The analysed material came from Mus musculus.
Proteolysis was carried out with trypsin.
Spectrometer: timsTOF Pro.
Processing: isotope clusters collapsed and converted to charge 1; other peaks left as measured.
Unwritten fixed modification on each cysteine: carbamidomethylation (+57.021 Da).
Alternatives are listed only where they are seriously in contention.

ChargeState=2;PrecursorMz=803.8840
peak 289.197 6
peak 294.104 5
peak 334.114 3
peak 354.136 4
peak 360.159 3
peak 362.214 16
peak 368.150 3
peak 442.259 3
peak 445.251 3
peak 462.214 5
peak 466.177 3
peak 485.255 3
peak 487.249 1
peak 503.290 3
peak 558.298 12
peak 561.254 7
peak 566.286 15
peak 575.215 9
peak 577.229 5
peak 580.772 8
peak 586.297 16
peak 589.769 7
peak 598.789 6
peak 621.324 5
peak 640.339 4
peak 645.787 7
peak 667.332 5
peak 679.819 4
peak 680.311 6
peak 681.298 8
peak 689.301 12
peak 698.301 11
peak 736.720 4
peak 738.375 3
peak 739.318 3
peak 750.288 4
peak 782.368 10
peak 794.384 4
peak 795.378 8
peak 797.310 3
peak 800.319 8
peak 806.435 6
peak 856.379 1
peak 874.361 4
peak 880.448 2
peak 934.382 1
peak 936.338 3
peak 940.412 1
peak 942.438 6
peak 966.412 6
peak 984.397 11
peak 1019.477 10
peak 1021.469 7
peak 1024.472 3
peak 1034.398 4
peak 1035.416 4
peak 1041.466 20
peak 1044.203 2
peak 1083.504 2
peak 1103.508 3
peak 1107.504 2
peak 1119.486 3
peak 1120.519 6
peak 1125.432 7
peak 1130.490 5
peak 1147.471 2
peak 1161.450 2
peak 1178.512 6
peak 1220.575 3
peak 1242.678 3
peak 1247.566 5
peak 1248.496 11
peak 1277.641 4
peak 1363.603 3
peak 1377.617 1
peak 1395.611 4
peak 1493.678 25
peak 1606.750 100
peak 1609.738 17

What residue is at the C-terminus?
That is lysine (K).

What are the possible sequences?
  LVSEHTDSDYVDVK, 99%

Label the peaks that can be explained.
1606.750: precursor, 1493.678: y13, 1041.466: y9, 566.286: b5, 689.301: y12-NH3 2+, 782.368: b7, 580.772: y10-H2O 2+, 795.378: precursor-NH3 2+, 681.298: b12 2+, 589.769: y10 2+, 645.787: y11-NH3 2+, 1178.512: y10, 966.412: b9-H2O, 667.332: b6, 354.136: int SEH, 442.259: y4-H2O, 1119.486: a10, 738.375: y6, 1147.471: b10, 940.412: y8